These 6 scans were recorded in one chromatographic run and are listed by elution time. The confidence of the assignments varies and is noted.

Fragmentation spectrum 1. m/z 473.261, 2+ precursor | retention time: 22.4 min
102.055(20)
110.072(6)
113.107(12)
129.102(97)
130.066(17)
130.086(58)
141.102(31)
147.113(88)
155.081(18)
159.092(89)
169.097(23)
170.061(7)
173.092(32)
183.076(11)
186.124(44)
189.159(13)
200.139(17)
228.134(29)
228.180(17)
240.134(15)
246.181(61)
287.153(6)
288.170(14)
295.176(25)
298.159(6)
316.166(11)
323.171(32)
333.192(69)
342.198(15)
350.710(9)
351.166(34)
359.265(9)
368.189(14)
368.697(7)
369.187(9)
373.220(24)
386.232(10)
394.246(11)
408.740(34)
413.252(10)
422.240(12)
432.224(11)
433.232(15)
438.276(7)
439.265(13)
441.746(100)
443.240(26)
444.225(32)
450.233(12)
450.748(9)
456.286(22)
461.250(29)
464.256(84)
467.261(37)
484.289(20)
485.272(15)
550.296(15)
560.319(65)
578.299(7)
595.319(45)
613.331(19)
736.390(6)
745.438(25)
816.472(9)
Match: EAK[Carbamidomethyl]VQWK (90%)
Assigned peaks: 102.06: a1; 129.10: y1-H2O; 130.09: y1-NH3; 147.11: y1; 159.09: imm. W; 173.09: a2; 183.08: b2-H2O; 200.14: internal-VQ-CO; 228.13: internal-VQ; 316.17: y2-NH3; 333.19: y2; 368.19: b3-H2O; 373.22: y5 2+; 408.74: y6 2+; 413.25: internal-K[Carbamidomethyl]VQ; 443.24: y3-H2O; 444.23: y3-NH3; 461.25: y3; 464.26: parent-H2O 2+; 467.26: b4-H2O; 484.29: internal-AK[Carbamidomethyl]VQ; 485.27: b4; 560.32: y4; 595.32: b5-H2O; 613.33: b5; 745.44: y5; 816.47: y6

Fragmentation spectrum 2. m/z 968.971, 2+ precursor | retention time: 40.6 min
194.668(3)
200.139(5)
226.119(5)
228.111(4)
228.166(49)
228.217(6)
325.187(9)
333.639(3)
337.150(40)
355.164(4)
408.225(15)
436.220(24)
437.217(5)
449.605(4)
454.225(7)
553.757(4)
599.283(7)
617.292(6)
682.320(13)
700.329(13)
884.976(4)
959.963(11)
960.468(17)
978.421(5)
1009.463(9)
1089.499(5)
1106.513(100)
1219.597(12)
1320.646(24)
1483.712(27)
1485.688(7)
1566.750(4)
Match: EPQVYTLPP[Oxidation]SREEM[Oxidation]TK (35%)
Assigned peaks: 226.12: internal-PQ; 325.19: internal-PQV; 337.15: b3-H2O; 355.16: b3; 436.22: b4-H2O; 454.23: b4; 553.76: y9 2+; 599.28: b5-H2O; 617.29: b5; 700.33: b6-H2O; 959.96: parent-H2O 2+; 960.47: parent-NH3 2+; 1009.46: y8; 1089.50: y9-NH3; 1106.51: y9; 1219.60: y10; 1320.65: y11; 1483.71: y12

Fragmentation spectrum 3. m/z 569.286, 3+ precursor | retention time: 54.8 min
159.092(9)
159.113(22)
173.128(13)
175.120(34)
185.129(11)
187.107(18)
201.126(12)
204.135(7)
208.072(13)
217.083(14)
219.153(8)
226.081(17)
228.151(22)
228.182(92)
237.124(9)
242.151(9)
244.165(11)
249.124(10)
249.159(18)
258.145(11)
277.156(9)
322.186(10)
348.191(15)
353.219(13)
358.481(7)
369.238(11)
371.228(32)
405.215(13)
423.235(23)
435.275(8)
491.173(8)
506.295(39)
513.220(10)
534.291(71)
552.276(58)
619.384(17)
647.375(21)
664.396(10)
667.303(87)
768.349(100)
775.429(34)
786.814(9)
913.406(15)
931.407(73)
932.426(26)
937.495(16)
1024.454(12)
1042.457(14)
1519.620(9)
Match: K[Carboxymethyl]ALYLQYTDETFR (75%)
Assigned peaks: 159.11: a1; 175.12: y1; 185.13: internal-AL; 217.08: internal-TD; 242.15: internal-LQ; 249.12: internal-TF; 249.16: internal-LY-CO; 258.15: b2; 277.16: internal-LY; 322.19: y2; 348.19: internal-ALY; 353.22: b3-H2O; 371.23: b3; 405.22: internal-YLQ; 423.24: y3; 506.30: a4; 534.29: b4; 552.28: y4; 619.38: a5; 647.38: b5; 667.30: y5; 768.35: y6; 775.43: b6; 913.41: y7-H2O; 931.41: y7; 1042.46: y8-NH3

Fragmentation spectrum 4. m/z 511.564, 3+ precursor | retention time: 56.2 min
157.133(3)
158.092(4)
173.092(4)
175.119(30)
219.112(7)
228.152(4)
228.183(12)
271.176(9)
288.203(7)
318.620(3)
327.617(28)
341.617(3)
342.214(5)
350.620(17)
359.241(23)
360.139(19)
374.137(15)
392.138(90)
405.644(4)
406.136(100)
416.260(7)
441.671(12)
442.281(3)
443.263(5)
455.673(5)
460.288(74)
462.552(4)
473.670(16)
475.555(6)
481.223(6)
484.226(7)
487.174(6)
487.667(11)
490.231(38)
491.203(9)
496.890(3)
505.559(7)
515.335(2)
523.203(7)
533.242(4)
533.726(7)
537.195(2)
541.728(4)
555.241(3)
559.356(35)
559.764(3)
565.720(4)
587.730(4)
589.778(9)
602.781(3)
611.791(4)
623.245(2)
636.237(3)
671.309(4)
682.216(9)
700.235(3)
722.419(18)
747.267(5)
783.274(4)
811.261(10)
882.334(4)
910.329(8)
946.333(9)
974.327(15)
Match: M[Oxidation]YLGYEYVTAIR plus a calcium ion in place of two protons (+37.947 Da), site not determined (90%)
From protein: Serotransferrin (TF, P02787)
Position in protein: 332-343
Assigned peaks: 158.09: y1-NH3; 175.12: y1; 271.18: y2-NH3; 288.20: y2; 342.21: y3-NH3; 359.24: y3; 442.28: y4-H2O; 443.26: y4-NH3; 460.29: y4; 462.55: y11 3+; 490.23: parent-CH4SO 3+; 505.56: parent-H2O 3+; 559.36: y5; 602.78: y10-H2O 2+; 611.79: y10 2+; 722.42: y6; 747.27: b6-CH4SO; 783.27: a6; 811.26: b6; 910.33: b7-CH4SO; 946.33: a7; 974.33: b7

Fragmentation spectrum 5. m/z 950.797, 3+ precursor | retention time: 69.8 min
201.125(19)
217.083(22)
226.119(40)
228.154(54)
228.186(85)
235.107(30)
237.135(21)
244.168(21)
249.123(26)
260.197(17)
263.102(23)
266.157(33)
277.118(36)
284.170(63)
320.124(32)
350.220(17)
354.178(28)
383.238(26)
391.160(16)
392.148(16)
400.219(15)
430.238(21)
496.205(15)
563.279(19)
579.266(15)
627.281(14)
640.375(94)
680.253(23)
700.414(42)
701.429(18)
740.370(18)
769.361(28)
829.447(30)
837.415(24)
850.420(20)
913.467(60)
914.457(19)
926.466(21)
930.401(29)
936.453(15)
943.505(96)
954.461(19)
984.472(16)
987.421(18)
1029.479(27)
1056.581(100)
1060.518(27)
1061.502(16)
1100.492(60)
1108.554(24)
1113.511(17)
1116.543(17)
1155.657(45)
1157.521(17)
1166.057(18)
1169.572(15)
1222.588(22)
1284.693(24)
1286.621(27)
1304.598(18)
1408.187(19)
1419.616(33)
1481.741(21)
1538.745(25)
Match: ISQAC[Trioxidation]ELHVAGFDFEVLNEGFLVHK (85%)
From protein: Beta-1,4-glucuronyltransferase 1 (B4GAT1, O43505)
Position in protein: 350-374
Assigned peaks: 201.13: b2; 284.17: y2; 320.12: internal-GFD; 350.22: internal-LHV; 383.24: y3; 391.16: internal-AGFD; 400.22: b4; 579.27: b11 2+; 680.25: b6; 700.41: y6; 829.45: y7; 926.47: y8-NH3; 930.40: b8; 943.51: y8; 954.46: b17 2+; 1029.48: b9; 1056.58: y9; 1100.49: b10; 1155.66: y10; 1157.52: b11; 1284.69: y11; 1304.60: b12; 1419.62: b13

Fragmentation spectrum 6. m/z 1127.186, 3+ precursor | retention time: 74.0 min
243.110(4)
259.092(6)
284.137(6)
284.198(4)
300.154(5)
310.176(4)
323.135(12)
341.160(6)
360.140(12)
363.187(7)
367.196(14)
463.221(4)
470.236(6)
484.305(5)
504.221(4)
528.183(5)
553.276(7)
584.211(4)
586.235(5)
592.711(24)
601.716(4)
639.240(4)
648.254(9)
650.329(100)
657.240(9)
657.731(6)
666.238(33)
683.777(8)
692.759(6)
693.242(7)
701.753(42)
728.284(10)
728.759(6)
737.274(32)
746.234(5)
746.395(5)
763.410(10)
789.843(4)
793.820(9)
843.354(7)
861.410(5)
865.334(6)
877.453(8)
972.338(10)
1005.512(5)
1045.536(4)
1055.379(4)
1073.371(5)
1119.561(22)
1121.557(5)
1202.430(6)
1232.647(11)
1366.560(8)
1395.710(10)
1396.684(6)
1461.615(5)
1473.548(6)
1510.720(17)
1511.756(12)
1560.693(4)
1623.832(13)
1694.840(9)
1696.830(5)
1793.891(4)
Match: QP[Oxidation]NC[Carbamidomethyl]DDPETEEAALVAIDYINQNLPWGYK (35%); QPNC[Carbamidomethyl]DDP[Oxidation]ETEEAALVAIDYINQNLPWGYK (25%)
Too few site-determining ions to place the modification firmly.
Assigned peaks (best match): 243.11: internal-NQ; 259.09: internal-EE; 284.14: internal-PW; 284.20: internal-ALV; 300.15: internal-AID; 310.18: y2; 341.16: internal-PWG; 360.14: internal-ETE; 367.20: y3; 463.22: internal-AIDY; 470.24: internal-INQN; 504.22: internal-PWGY; 553.28: y4; 586.24: internal-PETEE; 650.33: y5; 746.23: b6; 746.40: y6-NH3; 763.41: y6; 877.45: y7; 972.34: b8; 1005.51: y8; 1055.38: b9-H2O; 1073.37: b9; 1119.56: y9; 1202.43: b10; 1232.65: y10; 1395.71: y11; 1473.55: b13; 1510.72: y12; 1560.69: y27-H2O 2+; 1623.83: y13; 1694.84: y14; 1793.89: y15

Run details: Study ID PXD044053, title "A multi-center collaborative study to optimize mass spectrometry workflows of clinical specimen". Sample: Homo sapiens. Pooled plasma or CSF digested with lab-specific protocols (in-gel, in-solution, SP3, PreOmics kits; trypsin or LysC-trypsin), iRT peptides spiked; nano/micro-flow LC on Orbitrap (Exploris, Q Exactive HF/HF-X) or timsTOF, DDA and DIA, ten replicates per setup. The sample was digested using trypsin. Fragmentation by HCD.